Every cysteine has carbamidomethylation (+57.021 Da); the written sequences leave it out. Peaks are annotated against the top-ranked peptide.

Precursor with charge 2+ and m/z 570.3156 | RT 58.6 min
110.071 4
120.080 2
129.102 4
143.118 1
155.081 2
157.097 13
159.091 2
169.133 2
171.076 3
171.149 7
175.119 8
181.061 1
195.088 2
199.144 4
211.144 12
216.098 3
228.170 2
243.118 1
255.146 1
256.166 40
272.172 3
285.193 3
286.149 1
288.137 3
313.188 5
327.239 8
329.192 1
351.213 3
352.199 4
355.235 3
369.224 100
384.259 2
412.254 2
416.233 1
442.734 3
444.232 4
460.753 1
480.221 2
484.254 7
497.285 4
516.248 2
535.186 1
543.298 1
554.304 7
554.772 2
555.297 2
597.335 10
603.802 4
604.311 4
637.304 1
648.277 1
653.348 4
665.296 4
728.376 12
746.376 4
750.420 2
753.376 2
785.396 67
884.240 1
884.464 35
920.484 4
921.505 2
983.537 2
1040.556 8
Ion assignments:
a2	129.102
b2	157.097
int. VV-CO	171.149
y1	175.119
int. VV	199.144
a3	228.170
y2-NH3	255.146
b3	256.166
y2	272.172
int. VGM	288.137
int. GVVG	313.188
a4	327.239
y3-H2O	351.213
y3-NH3	352.199
b4	355.235
y3	369.224
a5	384.259
b5	412.254
y8^2	442.734
y4	484.254
b6	543.298
y5	597.335
y6	728.376
y7	785.396
y8	884.464
y9	983.537
y10	1040.556
Possible sequences:
1. VGVVGMLDPPR (confidence 99%)
PTMs: none
Elemental formula: C50H86N14O14S
Matched intensity: 78%
Backbone bonds with an ion: 10 of 10
Neutral mass: 1138.617 Da
Peptide ends: one end was not made by the enzyme
Residues whose order the peaks leave open: none

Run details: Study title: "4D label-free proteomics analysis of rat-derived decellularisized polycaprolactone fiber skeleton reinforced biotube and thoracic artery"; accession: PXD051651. Biological source: Rattus norvegicus. The sample: material: decellularized polycaprolactone fiber reinforced biotube. Proteolysis: trypsin. Instrument and fragmentation method: Orbitrap Fusion, HCD.